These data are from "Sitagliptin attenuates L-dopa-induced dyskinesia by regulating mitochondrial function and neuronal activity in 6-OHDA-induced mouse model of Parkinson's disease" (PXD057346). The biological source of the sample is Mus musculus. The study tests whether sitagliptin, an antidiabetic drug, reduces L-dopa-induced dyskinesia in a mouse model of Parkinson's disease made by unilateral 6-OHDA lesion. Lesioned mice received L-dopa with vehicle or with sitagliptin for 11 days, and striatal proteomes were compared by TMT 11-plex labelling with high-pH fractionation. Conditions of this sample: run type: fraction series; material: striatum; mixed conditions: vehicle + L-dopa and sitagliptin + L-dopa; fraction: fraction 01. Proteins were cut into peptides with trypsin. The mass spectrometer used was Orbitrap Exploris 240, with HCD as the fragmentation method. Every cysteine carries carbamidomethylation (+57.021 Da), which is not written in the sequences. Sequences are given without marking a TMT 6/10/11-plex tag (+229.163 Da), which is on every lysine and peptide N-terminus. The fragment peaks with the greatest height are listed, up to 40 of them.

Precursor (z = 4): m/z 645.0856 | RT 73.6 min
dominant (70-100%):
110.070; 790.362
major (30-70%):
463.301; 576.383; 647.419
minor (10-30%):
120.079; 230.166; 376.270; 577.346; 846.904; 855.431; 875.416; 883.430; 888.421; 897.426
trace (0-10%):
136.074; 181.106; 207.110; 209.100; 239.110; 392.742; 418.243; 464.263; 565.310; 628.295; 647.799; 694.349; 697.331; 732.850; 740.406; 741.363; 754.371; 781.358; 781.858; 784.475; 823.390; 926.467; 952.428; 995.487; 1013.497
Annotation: {"376.27": "y1 +K", "463.30": "y2 +S", "576.38": "y3 +L", "647.42": "y4 +A", "784.48": "y5 +H", "392.74": "y5(2+)", "418.24": "b2 +ST", "565.31": "b3 +F", "694.35": "b4 +E", "823.39": "b5 +E", "952.43": "b6 +E", "647.80": "b9(2+) +GRE", "697.33": "b10(2+) +V", "732.85": "b11(2+) +A", "790.36": "b12(2+) +D", "846.90": "b13(2+) +I", "897.43": "b14(2+) +T", "781.36": "b12-18(2+)", "888.42": "b14-18(2+)", "181.11": "internal-HA-28", "209.10": "internal-HA", "239.11": "internal-TH", "110.07": "Imm-H", "120.08": "Imm-F", "230.17": "cleaved tag", "781.86": "b12-18(2+) 13C"}
Proposed peptide: STFEEEGREVADITHALSK (0.99)
Precursor mass error: -13.8 ppm
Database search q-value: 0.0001
Protein: Rab3 GTPase-activating protein catalytic subunit (Rab3gap1, Q80UJ7)
Location: 348-366
Protein's organism: Mus musculus
Observed mass: 2576.313 Da